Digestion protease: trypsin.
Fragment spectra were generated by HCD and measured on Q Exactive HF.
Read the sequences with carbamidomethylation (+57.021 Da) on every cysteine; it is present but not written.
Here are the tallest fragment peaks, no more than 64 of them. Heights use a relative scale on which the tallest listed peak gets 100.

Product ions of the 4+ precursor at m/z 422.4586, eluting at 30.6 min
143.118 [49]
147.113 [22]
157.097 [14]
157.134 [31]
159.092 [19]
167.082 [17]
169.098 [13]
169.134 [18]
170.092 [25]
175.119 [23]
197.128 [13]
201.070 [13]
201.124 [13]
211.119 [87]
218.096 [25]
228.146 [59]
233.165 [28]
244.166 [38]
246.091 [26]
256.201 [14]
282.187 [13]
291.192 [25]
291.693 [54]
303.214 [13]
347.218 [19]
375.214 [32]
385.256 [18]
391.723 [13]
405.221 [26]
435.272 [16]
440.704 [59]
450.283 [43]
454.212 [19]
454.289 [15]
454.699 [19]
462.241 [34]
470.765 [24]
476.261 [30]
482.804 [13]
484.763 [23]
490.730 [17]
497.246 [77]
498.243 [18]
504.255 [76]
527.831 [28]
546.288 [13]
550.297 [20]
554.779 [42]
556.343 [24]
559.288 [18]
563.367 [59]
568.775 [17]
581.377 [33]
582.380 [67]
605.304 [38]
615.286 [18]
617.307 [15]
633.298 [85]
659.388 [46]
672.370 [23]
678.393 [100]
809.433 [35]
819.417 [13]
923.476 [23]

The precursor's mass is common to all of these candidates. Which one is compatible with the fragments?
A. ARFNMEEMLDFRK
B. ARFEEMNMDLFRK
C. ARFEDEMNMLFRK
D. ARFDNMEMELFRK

ARFEEMNMDLFRK (B).

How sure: 99%
Peaks accounted for:
- y5, 678.393
- b2-17, 211.119
- b5, 633.298
- b4, 504.255
- b2, 228.146
- y4, 563.367
- y3, 450.283
- a5, 605.304
- y6, 809.433
- y7^2, 462.241
- b3, 375.214
- a4, 476.261
- y6^2, 405.221
- y7, 923.476
- y1, 147.113
- a3, 347.218
- b5-18, 615.286
- y4^2, 282.187
- y2, 303.214